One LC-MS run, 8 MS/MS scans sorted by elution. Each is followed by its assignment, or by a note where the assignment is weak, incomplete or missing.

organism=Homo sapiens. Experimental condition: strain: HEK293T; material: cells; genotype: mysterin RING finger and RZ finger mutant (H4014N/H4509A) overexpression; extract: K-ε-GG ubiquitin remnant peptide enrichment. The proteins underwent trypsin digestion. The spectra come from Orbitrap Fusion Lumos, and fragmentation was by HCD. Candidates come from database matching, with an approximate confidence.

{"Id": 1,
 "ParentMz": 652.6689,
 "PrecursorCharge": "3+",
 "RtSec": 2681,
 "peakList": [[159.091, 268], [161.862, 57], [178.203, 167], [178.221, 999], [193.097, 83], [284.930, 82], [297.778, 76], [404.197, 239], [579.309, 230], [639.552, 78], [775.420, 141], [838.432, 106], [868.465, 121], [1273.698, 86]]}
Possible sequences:
1. GYWGNK(gg)IGKPHTVPC(cam)K (50%)
2. GYWGNKIGK(gg)PHTVPC(cam)K (35%)
Localization is not certain.
Source protein: Small ribosomal subunit protein uS5 (RPS2, P15880)
Labelled peaks (best match): {"W immonium": 159.091, "y3": 404.197, "y14+++": 579.309, "y13++": 775.420, "y14++": 868.465, "y7": 838.432, "a2": 193.097}

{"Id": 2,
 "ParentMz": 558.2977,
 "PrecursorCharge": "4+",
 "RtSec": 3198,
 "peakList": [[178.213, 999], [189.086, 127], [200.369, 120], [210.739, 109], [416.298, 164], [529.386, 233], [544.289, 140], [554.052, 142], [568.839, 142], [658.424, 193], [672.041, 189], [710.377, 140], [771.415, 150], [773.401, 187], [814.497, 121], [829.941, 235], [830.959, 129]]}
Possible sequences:
1. TDIK(gg)VVDRDSEEAEIIRK (90%)
Matched intensity: 36%
Source protein: Poly [ADP-ribose] polymerase 1 (PARP1, P09874)
Labelled peaks: {"y14++": 829.941, "y4": 529.386, "y5": 658.424, "y16+++": 672.041, "y3": 416.298, "y17+++": 710.377, "a2": 189.086}

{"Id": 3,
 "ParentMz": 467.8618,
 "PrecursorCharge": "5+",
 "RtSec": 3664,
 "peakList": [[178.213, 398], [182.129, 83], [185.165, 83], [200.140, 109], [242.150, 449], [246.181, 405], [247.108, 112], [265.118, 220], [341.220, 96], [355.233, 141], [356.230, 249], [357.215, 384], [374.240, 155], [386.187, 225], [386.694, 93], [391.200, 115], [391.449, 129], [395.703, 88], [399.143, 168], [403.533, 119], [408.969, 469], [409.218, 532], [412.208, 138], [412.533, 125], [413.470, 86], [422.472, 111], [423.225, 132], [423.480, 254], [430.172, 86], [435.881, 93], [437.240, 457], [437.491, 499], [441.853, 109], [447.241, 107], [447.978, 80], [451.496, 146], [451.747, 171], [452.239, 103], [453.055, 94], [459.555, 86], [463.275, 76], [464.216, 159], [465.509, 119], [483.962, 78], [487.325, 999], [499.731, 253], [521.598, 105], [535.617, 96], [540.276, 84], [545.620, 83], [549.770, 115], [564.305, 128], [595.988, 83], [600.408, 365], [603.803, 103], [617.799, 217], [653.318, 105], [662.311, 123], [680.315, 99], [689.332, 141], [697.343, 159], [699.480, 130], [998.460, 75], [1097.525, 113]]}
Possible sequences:
1. EYHHLHQAVHAAK(gg)VILQVK (90%)
Matched intensity: 38%
Source protein: E3 ubiquitin-protein ligase RNF213 (RNF213, Q63HN8)
Labelled peaks: {"y4": 487.325, "y2": 246.181, "y3-NH3": 357.215, "y5": 600.408, "b8-H2O++": 499.731, "y3-H2O": 356.230, "a2": 265.118, "b10-H2O++": 617.799, "b7-H2O++": 464.216, "y3": 374.240, "b12-NH3++": 689.332, "int ILQ": 355.233, "y6": 699.480, "b9-H2O": 1097.525, "b11-H2O++": 653.318, "b5": 680.315, "int LQV": 341.220, "b3": 430.172, "b8-H2O": 998.460}

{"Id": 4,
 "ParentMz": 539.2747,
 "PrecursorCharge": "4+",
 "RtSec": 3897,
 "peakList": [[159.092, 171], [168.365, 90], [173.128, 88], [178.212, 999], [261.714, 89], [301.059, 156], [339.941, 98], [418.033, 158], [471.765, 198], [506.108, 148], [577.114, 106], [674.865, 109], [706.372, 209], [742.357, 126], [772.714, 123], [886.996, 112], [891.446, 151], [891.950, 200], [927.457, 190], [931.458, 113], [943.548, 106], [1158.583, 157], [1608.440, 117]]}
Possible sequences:
1. LSTAANIGHMDTPK(gg)ELWR (60%)
Labelled peaks: {"y14++ isotope": 891.950, "y6++": 471.765, "W immonium": 159.092, "y8": 1158.583, "y14++": 891.446, "y11++": 742.357, "a2": 173.128}

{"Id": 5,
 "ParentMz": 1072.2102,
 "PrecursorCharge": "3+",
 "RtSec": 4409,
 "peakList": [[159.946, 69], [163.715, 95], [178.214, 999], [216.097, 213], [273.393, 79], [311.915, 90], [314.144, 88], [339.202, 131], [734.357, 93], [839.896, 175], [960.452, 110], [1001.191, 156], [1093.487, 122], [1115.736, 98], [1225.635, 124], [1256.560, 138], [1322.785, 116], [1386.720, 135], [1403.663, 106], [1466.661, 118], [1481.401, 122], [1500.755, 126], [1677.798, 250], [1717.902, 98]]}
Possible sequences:
1. SQPLQNVSTVLQK(gg)PNPLYNQNTDM(ox)VQK (60%)
Labelled peaks: {"y14": 1677.798, "b2": 216.097, "y10": 1256.560, "int QPL": 339.202, "y9": 1093.487, "y15++": 960.452}

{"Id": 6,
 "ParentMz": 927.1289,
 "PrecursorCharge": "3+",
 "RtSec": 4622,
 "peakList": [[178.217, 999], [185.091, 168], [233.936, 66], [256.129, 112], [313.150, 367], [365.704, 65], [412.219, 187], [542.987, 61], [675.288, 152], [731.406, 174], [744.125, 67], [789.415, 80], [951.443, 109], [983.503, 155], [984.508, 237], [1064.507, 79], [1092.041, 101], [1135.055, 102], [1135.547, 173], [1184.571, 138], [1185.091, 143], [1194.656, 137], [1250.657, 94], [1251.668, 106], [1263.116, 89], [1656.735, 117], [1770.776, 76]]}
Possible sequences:
1. (ac)-AAAGVVSGK(gg)IIYEQEGVYIHSSC(cam)GK (90%)
Matched intensity: 37%
Source protein: TBC1 domain family member 15 (TBC1D15, Q8TC07)
Labelled peaks: {"b4": 313.150, "b5": 412.219, "y19++ isotope": 1135.547, "b2": 185.091, "y6": 675.288, "y20++": 1184.571, "y14": 1656.735, "b3": 256.129, "y8": 951.443, "y19++": 1135.055}

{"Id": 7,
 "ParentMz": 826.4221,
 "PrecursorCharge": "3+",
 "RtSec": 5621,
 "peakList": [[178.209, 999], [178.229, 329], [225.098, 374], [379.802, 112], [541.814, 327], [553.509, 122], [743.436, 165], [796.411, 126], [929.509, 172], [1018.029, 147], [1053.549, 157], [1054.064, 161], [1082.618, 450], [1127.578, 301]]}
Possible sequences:
1. SHFASSHALIC(cam)ISHWILGIGDR (60%)
Labelled peaks: {"b2": 225.098, "y7": 743.436, "y19++": 1053.549, "y18++": 1018.029}

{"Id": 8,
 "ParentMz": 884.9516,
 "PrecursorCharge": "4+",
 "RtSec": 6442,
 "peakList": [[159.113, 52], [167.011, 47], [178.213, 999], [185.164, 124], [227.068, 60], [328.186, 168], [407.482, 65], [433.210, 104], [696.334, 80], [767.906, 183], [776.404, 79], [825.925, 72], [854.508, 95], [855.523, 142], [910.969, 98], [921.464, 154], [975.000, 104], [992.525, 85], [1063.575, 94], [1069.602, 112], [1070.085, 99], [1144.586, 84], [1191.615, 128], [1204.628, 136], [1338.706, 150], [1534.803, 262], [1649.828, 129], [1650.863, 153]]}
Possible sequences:
1. VIDVFAMPQSGTGVSVEAVDPVFQAK(gg)MLDMLK (85%)
Matched intensity: 40%
Source protein: 26S proteasome non-ATPase regulatory subunit 14 (PSMD14, O00487)
Labelled peaks: {"y12": 1534.803, "y12++": 767.906, "b3": 328.186, "y10": 1338.706, "y13": 1649.828, "y9": 1191.615, "a2": 185.164, "int DVFA": 433.210, "y16++": 975.000, "y8": 1063.575, "y7": 992.525, "b7": 776.404}